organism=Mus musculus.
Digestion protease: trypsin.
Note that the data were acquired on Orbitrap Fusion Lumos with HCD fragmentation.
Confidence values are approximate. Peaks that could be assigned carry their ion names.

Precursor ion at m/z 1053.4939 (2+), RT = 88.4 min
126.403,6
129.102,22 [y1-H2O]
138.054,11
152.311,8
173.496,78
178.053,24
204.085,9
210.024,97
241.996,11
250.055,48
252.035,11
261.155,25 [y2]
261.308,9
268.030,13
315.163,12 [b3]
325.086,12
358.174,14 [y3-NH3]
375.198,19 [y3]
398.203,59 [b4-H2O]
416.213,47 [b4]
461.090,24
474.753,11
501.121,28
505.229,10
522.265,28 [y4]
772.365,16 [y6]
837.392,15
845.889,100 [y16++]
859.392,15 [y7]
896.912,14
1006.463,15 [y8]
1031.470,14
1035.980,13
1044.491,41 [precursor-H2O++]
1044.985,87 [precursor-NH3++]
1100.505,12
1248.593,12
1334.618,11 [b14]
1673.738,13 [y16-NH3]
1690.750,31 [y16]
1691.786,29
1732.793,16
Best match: KGETPPSGTSSAFSSYFNNK (prob. 0.90)
Mods: none; Explained intensity: 51%; Bond coverage: 8 of 19; Organism: Mus musculus; Neutral mass: 2104.973 Da; Order not shown by the fragments: K1-E3, P5-A12, S15-Y16, N19-K20